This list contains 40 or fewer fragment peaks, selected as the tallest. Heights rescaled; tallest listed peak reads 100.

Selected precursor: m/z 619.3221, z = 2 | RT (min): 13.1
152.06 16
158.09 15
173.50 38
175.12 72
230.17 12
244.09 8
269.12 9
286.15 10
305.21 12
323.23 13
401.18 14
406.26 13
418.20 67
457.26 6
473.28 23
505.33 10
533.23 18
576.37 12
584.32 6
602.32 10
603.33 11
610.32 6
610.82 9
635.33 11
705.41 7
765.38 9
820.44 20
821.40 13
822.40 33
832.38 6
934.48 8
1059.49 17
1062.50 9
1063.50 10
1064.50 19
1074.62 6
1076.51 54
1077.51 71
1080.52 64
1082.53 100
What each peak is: 175.12 = y1 +R; 418.20 = y3 +NE; 533.23 = y4 +D; 832.38 = y7 +VAE; 406.26 = b1 +[+304.2071]-T; 505.33 = b2 +V; 576.37 = b3 +A; 705.41 = b4 +E; 820.44 = b5 +D; 934.48 = b6 +N; 158.09 = y1-NH3; 286.15 = y2-H2O; 401.18 = y3-NH3; 305.21 = whole tag
Shortlist:
1. [+304.2071]-TVAEDNER (confidence 0.99)
Modified residues: a TMTpro tag on the N-terminus; Precursor mass error: +2.1 ppm; Observed mass: 1236.630 Da; Order not shown by the fragments: none
Probable co-eluting peptide: [+304.2071]-SNEEGIQR, charge 2, m/z 618.83; its peaks: 473.28 = y4; 602.32 = y5; 635.33 = b3; 821.40 = b5

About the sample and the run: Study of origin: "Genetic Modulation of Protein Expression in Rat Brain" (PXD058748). organism=Rattus norvegicus. The sample: material: whole brain. Protein digestion was performed with trypsin. Recorded with HCD fragmentation (instrument: Orbitrap Fusion).